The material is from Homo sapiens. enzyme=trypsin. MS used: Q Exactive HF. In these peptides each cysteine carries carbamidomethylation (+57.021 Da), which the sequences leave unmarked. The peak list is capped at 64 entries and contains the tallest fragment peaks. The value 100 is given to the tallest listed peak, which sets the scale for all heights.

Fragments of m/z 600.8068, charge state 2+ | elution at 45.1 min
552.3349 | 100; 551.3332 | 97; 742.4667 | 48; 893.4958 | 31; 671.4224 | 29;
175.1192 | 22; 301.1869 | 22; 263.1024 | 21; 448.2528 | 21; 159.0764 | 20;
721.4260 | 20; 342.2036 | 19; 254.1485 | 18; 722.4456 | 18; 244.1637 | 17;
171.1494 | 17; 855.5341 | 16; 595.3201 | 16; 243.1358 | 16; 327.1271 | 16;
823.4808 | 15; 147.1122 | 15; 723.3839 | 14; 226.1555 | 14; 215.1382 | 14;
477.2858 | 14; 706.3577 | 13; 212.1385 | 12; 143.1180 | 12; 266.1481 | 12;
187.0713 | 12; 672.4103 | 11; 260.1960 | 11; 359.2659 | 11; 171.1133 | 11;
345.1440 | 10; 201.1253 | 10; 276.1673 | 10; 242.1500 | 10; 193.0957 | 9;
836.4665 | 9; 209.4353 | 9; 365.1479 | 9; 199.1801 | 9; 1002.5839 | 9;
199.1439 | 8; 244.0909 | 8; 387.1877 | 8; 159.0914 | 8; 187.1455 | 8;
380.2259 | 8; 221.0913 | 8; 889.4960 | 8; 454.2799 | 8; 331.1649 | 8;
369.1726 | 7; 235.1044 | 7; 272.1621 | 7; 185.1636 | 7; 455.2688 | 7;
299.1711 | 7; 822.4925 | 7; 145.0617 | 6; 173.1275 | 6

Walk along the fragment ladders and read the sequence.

Taking the precursor at m/z 600.8068 with its charge of 2+, we get a neutral mass of 1199.599 Da.

The y ions, taken from the C-terminus, build up from water plus a proton (19.018):
y1 147.1122: +128.0944 = K
y2 244.1637: +97.0515 = P
y3 301.1869: +57.0232 = G
y4 448.2528: +147.0659 = F
y5 595.3201: +147.0673 = F
y6 723.3839: +128.0638 = Q
y7 836.4665: +113.0826 = L/I
y8 893.4958: +57.0293 = G
The gap from the last y ion to the whole peptide (MH+) is 307.11, which corresponds to a gap consistent with C(+57.02) + F

The b series goes from the N-terminus, and its starting value is a proton (1.007):
b2 145.0617: +144.0544 = a gap consistent with G + S
b4 365.1479: +220.0862 = a gap consistent with G + Y

From b 145.0617, y 893.4958 and the neutral mass: 163.06 = Y

The steps fix [144.0544]YGLQFFGPK, where a mass stands for residues that they leave open. Mass does not tell L from I, so L stands for either.

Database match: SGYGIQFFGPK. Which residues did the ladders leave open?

144.0544: SG, 144.053 by calculation
Peptide mass: 1199.598 Da (calculated).

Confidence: 99%
Peak identities: {"b2": 145.06, "y1": 147.11, "y2-H2O": 226.16, "y2": 244.16, "y3": 301.19, "b4": 365.15, "y4": 448.25, "y5": 595.32, "y6-NH3": 706.36, "y6": 723.38, "y7": 836.47, "y8": 893.50}